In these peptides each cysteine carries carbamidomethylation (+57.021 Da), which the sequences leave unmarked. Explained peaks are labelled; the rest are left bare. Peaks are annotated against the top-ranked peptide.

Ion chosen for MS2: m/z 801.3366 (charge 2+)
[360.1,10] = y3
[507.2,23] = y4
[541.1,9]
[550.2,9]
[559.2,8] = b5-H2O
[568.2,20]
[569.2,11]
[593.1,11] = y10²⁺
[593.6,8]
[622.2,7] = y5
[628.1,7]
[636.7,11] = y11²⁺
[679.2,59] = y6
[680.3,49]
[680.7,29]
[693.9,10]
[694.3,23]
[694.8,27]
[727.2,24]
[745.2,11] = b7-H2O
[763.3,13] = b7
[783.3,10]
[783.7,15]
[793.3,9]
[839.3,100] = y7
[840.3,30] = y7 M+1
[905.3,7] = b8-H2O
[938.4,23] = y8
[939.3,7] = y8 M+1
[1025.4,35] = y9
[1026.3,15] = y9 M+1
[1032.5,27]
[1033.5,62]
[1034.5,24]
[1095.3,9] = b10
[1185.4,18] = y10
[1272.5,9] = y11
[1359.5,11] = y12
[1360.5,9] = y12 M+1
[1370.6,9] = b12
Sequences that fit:
  EISSCSVCGDFQGR: 99%
PTMs: only the fixed ones
Monoisotopic mass: 1600.6610 Da
Precursor error: -1.5 ppm
Explained intensity: 54%
Bonds covered: 11 of 13
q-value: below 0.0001

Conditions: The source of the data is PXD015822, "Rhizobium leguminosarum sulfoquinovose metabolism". The sample derives from Rhizobium cf. leguminosarum. The proteins were cleaved with trypsin. Peptides were fragmented with CID and the spectra were recorded on LTQ Orbitrap Elite. Fragment masses are of low resolution, good to about 0.5 m/z.